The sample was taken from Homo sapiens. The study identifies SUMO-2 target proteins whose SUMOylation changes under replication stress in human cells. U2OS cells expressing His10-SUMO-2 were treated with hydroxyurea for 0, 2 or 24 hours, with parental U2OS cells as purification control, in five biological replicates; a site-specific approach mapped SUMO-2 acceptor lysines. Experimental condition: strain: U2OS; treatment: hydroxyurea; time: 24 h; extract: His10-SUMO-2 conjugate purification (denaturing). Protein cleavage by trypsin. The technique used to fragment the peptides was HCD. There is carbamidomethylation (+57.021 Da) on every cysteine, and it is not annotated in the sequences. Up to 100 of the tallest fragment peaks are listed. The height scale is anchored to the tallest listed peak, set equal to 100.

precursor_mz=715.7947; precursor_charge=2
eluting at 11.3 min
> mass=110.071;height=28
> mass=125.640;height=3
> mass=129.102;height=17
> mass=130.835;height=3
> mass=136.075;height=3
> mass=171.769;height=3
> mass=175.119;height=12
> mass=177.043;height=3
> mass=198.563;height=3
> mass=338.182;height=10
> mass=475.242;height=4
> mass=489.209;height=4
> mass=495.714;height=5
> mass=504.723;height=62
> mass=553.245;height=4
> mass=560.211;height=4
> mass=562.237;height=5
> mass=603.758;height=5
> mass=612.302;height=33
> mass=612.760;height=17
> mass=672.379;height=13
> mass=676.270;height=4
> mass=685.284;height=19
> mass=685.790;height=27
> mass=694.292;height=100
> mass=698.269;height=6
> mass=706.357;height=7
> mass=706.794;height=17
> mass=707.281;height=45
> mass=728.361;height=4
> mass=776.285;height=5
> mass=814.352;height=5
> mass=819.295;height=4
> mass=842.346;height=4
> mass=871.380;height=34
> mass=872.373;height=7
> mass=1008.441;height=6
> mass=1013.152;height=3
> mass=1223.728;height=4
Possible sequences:
1) (carb)-YTDHGSDHHYR, probability 99%
Modified residues: carbamylation on the N-terminus; Elemental formula: C60H79N21O21; Precursor error: -0.8 ppm; Stretches of unproven order: S6-D7
Ions assigned: imm(H) (110.071); imm(Y) (136.075); y1 (175.119); y2 (338.182); y3 (475.242); y8-H2O 2+ (495.714); y8 2+ (504.723); b4 (560.211); y9 2+ (562.237); y10-H2O 2+ (603.758); y4 (612.302); y10 2+ (612.760); p-H2O 2+ (706.794); p-NH3 2+ (707.281); y6 (814.352); b7 (819.295); y7 (871.380); y8 (1008.441)